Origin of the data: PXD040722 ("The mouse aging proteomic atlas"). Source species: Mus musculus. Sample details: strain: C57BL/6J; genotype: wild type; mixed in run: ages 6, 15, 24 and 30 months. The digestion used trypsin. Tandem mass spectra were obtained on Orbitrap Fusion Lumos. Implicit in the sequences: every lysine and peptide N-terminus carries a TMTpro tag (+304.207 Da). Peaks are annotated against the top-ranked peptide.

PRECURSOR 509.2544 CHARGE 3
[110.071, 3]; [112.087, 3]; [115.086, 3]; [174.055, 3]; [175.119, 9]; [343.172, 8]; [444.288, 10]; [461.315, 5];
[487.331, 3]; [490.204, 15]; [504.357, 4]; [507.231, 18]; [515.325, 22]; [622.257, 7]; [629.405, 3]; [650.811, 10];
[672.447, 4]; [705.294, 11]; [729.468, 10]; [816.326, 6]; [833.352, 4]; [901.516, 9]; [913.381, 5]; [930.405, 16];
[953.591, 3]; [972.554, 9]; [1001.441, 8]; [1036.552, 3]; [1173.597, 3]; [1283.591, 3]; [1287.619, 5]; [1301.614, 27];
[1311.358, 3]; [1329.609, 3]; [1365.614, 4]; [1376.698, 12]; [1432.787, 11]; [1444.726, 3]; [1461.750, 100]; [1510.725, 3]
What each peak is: 515.325: b2-NH3, 507.231: y3, 930.405: y7-CH4SO, 490.204: y3-NH3, 705.294: y5-CH4SO, 175.119: y1, 1001.441: y8-CH4SO, 622.257: y4, 461.315: b1, 504.357: a2, 833.352: y6-CH4SO, 1173.597: b7-CH4SO, 112.087: immonium R-NH3, 629.405: b3
Matches: {"RAPQM(+15.99)DW(+31.99)NR": "85%", "anything else": "15%"}
Elemental formula: C57[13C]7H101N19[15N]2O20S
Monoisotopic mass: 1524.7428 Da
Precursor error: -0.9 ppm
Matched intensity: 33%
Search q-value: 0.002
Protein's organism: Mus musculus
Observed mass: 1524.741 Da